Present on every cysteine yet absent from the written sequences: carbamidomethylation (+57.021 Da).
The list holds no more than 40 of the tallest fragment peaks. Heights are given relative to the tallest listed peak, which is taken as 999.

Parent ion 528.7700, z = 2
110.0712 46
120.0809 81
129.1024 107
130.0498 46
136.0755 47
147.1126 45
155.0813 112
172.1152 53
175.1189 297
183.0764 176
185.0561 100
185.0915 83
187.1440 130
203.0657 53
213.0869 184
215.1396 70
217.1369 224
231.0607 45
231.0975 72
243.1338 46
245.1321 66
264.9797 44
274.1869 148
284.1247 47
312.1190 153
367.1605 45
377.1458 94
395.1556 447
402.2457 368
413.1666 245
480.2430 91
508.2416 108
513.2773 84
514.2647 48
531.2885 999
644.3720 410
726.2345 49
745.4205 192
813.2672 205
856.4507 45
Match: [-17.0265]-QAETLEQVR (prob. 99%)
Mods: cyclisation to pyroglutamate on the N-terminus | Chemical formula: C44H73N13O17 | Mass error: +0.7 ppm | Protein's organism: Homo sapiens | Order not shown by the fragments: Q1-A2
What each peak is: 175.1189: y(1); 274.1869: y(2); 402.2457: y(3); 531.2885: y(4); 644.3720: y(5); 745.4205: y(6); 183.0764: b(2); 312.1190: b(3); 413.1666: b(4); 513.2773: y(4)-18; 514.2647: y(4)-17; 856.4507: y(7)-18; 395.1556: b(4)-18; 508.2416: b(5)-18; 155.0813: a(2); 284.1247: a(3); 187.1440: internal-TL-28; 213.0869: internal-ET-18; 215.1396: internal-TL; 231.0975: internal-ET; 243.1338: internal-LE

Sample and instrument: The sample was taken from Homo sapiens. The peptides come from proteins digested with trypsin. Fragmentation | HCD.